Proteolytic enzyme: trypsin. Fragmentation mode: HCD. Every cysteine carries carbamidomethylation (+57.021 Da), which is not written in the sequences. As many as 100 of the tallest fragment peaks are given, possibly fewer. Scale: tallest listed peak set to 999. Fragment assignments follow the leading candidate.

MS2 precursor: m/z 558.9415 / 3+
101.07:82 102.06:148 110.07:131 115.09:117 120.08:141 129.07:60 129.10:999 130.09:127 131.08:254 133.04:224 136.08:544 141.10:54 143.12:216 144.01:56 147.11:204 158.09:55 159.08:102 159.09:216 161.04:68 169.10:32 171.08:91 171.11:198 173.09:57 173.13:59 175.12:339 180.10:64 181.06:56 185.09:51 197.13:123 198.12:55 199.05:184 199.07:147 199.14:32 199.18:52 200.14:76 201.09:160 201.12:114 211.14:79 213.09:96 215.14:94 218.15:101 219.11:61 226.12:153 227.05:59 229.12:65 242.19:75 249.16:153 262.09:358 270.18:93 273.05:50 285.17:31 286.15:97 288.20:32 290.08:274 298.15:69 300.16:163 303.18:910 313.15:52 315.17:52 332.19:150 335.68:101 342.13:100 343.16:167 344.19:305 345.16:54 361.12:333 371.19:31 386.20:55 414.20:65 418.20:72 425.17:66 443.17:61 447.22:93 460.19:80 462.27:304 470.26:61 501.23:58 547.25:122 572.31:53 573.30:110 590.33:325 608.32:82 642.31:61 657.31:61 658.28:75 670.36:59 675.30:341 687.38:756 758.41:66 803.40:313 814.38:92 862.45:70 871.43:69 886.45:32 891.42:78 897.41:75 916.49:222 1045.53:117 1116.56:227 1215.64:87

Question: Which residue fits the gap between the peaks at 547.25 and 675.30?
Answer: A difference of 128.05 is observed; it matches glutamine (Q), residue mass 128.06.

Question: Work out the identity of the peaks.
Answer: 175.12 -> y1+ | 303.18 -> y2+ | 418.20 -> y3+ | 547.25 -> y4+ | 675.30 -> y5+ | 803.40 -> y6+ | 916.49 -> y7+ | 1045.53 -> y8+ | 1116.56 -> y9+ | 1215.64 -> y10+ | 608.32 -> y10++ | 290.08 -> b2+ | 361.12 -> b3+ | 460.19 -> b4+ | 158.09 -> y1-NH3+ | 285.17 -> y2-H2O+ | 286.15 -> y2-NH3+ | 658.28 -> y5-NH3+ | 133.04 -> a1+ | 262.09 -> a2+ | 270.18 -> internal AVV | 300.16 -> internal EAV | 386.20 -> internal KQE | 501.23 -> internal KQED | 101.07 -> imm. Q | 102.06 -> imm. E

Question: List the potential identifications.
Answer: CEAVVAELKQEDQR 0.99

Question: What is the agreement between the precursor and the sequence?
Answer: The calculated m/z comes out at 558.9420, for an error of -1.0 ppm.

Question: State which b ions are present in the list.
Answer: b2, b3 and b4.

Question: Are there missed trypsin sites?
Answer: It contains 1, located after K9.

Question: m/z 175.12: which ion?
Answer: The peak at m/z 175.12 comes from y1+, that is, the last residue (R), charge 1+.